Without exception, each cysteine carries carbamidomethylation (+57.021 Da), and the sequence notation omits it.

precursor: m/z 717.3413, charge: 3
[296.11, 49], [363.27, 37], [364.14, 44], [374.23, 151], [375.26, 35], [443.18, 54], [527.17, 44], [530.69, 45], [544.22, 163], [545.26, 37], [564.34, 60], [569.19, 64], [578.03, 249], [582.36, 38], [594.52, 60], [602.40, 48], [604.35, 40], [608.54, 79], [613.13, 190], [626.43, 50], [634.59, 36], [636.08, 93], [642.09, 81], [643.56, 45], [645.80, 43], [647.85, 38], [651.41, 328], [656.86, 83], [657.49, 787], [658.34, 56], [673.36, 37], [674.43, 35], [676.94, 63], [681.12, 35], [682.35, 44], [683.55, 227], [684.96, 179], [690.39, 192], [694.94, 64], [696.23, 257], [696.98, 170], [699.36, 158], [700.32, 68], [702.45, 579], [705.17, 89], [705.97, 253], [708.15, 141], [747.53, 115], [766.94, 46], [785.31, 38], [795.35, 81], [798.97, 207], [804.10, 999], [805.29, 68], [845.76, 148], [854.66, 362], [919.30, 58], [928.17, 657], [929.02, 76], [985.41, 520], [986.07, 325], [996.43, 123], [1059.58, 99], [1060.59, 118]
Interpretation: RHQKTPENYPNAGLTM(ox)NY - 0.99
PTMs: oxidation on M16
Molecular formula: C92H140N28O30S
Calculated mass: 2149.0011 Da
Bonds covered: 9 of 17
Source protein: Plasminogen (PLG, P00747)
Protein's organism: Homo sapiens
Precursor neutral mass: 2149.002 Da
Peptide ends: one end was not made by the enzyme
Residues the ladder does not order: R1-T5, P6-Y9, A12-G13
Interpreted peaks:
  296.11 y2 +NY
  443.18 y3 +M(ox)
  544.22 y4 +T
  657.49 y5 +L
  785.31 y7 +AG
  996.43 y9 +PN
  651.41 b5
  578.03 b9 2+
  626.43 b10 2+ +P
  683.55 b11 2+ +N
  747.53 b13 2+ +AG
  804.10 b14 2+ +L
  854.66 b15 2+ +T
  928.17 b16 2+ +M(ox)
  985.41 b17 2+ +N
  527.17 y4-NH3
  696.23 y6-H2O
  545.26 y4 isotope
  658.34 y5 isotope

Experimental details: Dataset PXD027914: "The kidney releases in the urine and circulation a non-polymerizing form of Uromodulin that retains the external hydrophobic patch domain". The origin of the sample is Homo sapiens. Sample conditions: method: Orbitrap Fusion Lumos, chymotrypsin digest, CID. Digested with chymotrypsin. Fragmentation | CID. MS2 resolution: low (0.5 m/z tolerance).